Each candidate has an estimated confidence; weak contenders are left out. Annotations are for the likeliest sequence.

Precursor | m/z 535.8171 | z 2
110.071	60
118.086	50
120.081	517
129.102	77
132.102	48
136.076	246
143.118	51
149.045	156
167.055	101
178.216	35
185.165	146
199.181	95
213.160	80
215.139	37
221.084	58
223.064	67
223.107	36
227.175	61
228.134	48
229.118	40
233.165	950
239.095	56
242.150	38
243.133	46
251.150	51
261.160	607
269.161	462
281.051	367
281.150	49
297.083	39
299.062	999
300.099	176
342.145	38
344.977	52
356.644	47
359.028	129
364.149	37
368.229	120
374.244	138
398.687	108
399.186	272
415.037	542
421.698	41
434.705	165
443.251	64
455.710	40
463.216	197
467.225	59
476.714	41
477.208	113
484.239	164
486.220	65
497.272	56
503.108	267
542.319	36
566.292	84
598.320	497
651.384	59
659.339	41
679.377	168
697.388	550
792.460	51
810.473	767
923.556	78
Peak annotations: y1 +L (132.102) | y2 +H (269.161) | y3 +V (368.229) | y4 +E (497.272) | y5 +T (598.320) | y6 +V (697.388) | y7 +L (810.473) | y8 +L (923.556) | b2 +FL (261.160) | b3 +L (374.244) | y2-H2O (251.150) | y6-H2O (679.377) | y7-H2O (792.460) | a2 (233.165) | int. LV-CO (185.165) | int. LL-CO (199.181) | int. LV (213.160) | int. LL (227.175) | int. EV (229.118) | int. LVTE (443.251) | int. TEVH (467.225) | Imm-H (110.071) | Imm-F (120.081)
Assignment: FLLVTEVHL, probability 0.99
Modified residues: none | Chemical formula: C52H83N11O13 | Calculated mass: 1069.6172 Da | Explained intensity: 52% | Backbone bonds with an ion: 8 of 8 | From protein: Nucleotide-binding oligomerization domain-containing protein 1 (NOD1, Q9Y239) | Location: 425-433 | Species: Homo sapiens | Order not shown by the fragments: none

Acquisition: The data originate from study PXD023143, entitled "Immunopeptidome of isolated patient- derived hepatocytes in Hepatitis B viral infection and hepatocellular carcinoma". Organism(s): Homo sapiens. Sample conditions: extract: HLA-I bound peptides (immunoprecipitation). No protease was added before measurement. Which instrument and fragmentation? Orbitrap Fusion Lumos and HCD.